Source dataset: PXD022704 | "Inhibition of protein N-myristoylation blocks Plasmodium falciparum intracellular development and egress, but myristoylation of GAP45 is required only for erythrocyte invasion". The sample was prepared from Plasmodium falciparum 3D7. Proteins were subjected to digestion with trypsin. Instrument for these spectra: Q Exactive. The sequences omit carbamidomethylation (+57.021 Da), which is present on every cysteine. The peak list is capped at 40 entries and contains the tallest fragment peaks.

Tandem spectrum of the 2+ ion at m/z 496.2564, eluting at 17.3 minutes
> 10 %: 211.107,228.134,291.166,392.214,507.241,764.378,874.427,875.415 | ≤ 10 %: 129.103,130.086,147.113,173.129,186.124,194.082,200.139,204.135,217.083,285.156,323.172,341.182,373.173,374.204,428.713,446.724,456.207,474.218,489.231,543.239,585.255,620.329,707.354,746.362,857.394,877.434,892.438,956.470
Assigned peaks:
764.38,y8
874.43,y9-H2O
392.21,y4
228.13,b2
507.24,y5
875.42,y9-NH3
211.11,b2-NH3
291.17,y3
620.33,y6
746.36,y8-H2O
707.35,y7
204.14,y2
129.10,y1-H2O
147.11,y1
186.12,y2-H2O
200.14,a2
373.17,internal GSID
285.16,b3
446.72,y9^2
374.20,y4-H2O
217.08,internal DT
892.44,y9
130.09,y1-NH3
489.23,y5-H2O
Candidate sequences:
- VQGSIDTSGK | 99%
Calculated mass: 990.4982 Da; Mass error: +0.1 ppm; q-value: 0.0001; From protein: Mitochondrial import receptor subunit TOM40, putative (PF3D7_0617000, C6KT11); Protein's organism: Plasmodium falciparum; Neutral mass: 990.498 Da; Stretches of unproven order: none